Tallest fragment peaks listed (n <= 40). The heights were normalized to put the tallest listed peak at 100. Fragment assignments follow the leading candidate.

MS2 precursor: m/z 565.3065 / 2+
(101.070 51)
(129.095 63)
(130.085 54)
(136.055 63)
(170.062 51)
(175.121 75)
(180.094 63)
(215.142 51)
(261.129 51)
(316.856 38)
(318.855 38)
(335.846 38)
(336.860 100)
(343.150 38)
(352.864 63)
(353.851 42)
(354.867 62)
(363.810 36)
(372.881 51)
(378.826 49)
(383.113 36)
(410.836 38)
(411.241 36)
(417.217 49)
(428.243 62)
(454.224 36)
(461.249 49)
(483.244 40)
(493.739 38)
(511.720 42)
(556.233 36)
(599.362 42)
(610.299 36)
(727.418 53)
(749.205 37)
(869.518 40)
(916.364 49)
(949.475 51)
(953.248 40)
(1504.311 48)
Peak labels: 175.121: y1 | 727.418: y7 | 261.129: b2 | 411.241: y4-NH3
Best match: LM[+15.9949]AAEGLPVGR
Assignment confidence: 0.90
Could also be: none
Formula: C48H84N14O15S | Theoretical neutral mass: 1128.5961 Da | Intensity explained: 11% | From protein: D-alanine--D-alanine ligase (ddl, Q8NQV2) | Taxon: Corynebacterium glutamicum

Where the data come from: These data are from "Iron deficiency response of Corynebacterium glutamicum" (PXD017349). Biological source: Corynebacterium glutamicum ATCC 13032. The enzyme used for digestion was trypsin. Instrument | TripleTOF 6600.